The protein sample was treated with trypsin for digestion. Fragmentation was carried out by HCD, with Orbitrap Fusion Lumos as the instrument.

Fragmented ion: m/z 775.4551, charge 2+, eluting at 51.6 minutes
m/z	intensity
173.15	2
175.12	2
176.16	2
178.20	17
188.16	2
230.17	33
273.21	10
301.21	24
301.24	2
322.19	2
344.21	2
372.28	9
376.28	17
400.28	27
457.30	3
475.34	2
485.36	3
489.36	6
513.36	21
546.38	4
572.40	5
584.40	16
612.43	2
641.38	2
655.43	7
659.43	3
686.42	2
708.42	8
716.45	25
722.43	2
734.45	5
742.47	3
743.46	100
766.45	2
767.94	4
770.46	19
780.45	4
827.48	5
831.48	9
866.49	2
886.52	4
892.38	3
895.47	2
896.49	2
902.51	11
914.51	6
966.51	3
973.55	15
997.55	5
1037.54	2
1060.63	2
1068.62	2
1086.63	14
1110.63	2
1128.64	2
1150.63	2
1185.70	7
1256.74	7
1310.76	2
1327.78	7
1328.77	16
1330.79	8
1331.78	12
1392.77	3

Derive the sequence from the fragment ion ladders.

Converting the precursor at m/z 775.4551 (2+) to neutral mass gives 1548.896 Da.

y ladder, read from the C-terminal end, beginning with water plus a proton (19.018):
y1 376.28: +357.26 = K(+229.16)
y2 489.36: +113.08 = L/I
y ion 780.45: +291.09 = perhaps C(+57.02) + M (order unknown)
y ion 895.47: +115.02 = a mass that would fit D
y ion 966.51: +71.04 = A
y ion 1037.54: +71.03 = A
y ion 1150.63: +113.09 = L/I
MH+ exceeds the last y ion by 399.27, corresponding to perhaps A + V, or G + L/I, after taking off the terminal +229.16 (order unknown)

The b ions, taken from the N-terminus, build up from a proton (1.007):
b1 301.21: +300.20 = A with the terminal +229.16
b2 400.28: +99.07 = V
b3 513.36: +113.08 = L/I
b4 584.40: +71.04 = A
b5 655.43: +71.03 = A
b6 770.46: +115.03 = a mass that would fit D
b7 827.48: +57.02 = G
b8 914.51: +87.03 = S
Delta mass, final b ion to full peptide (MH+ minus water): 617.38 = a gap (residues unknown)

Joining the ladders at b 914.51 and y 489.36: 147.04 = M(+15.99)

Together the steps give [+229.1629]-AVLAA<115.03>GSM[+15.9949]LK[+229.1629], with each open stretch written as its mass. L is written for L/I.

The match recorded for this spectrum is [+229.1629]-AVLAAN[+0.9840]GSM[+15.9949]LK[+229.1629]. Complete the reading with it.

Gap 115.03 -> N[+0.9840] (115.027)
Total: 1548.895 Da calculated, 1548.896 Da from the precursor.

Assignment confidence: 99%
Matched peaks: 376.28 y1, 489.36 y2, 780.45 y5, 895.47 y6, 966.51 y7, 1037.54 y8, 1150.63 y9, 301.21 b1, 400.28 b2, 513.36 b3, 584.40 b4, 655.43 b5, 770.46 b6, 827.48 b7, 914.51 b8, 572.40 y3-CH4SO, 659.43 y4-CH4SO, 716.45 y5-CH4SO, 831.48 y6-CH4SO, 902.51 y7-CH4SO, 973.55 y8-CH4SO, 1086.63 y9-CH4SO, 1185.70 y10-CH4SO, 997.55 b9-CH4SO, 1110.63 b10-CH4SO, 273.21 a1, 372.28 a2, 485.36 a3, 742.47 a6, 886.52 a8, 743.46 precursor-CH4SO++, 766.45 precursor-H2O++, 230.17 intact tag